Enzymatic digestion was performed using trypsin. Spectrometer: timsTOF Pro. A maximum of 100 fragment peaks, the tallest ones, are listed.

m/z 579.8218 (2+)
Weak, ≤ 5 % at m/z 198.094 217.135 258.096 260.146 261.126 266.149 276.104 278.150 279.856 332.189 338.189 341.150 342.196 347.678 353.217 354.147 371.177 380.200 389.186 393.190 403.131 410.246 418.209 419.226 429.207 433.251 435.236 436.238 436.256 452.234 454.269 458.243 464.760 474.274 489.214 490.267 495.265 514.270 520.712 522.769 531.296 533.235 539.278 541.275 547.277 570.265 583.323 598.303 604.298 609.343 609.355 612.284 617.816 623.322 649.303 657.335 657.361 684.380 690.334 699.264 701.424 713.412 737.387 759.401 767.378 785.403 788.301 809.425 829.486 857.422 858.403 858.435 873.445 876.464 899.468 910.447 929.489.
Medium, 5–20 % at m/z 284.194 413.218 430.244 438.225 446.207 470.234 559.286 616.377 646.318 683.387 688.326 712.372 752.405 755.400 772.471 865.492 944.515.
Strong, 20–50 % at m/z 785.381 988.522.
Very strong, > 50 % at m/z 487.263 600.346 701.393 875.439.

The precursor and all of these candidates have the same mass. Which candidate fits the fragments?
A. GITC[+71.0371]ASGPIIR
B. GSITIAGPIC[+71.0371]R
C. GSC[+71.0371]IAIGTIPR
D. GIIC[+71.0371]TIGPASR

Option D. Matched b and y fragment ions: 2 for A, 1 for B, 0 for C and 10 for D.

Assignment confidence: very strong, 99%
Identified fragments:
m/z 284.19: b3
m/z 342.20: y7-H2O^2
m/z 371.18: internal IC[+71.0371]T-H2O
m/z 389.19: internal IC[+71.0371]T
m/z 413.22: y4-NH3
m/z 430.24: y4
m/z 438.23: y8^2
m/z 446.21: internal C[+71.0371]TIG
m/z 458.24: b4
m/z 470.23: y5-NH3
m/z 487.26: y5
m/z 531.30: a5
m/z 541.28: b5-H2O
m/z 559.29: b5
m/z 583.32: y6-NH3
m/z 600.35: y6
m/z 683.39: y7-H2O
m/z 701.39: y7
m/z 857.42: y8-H2O
m/z 858.40: y8-NH3
m/z 875.44: y8
m/z 988.52: y9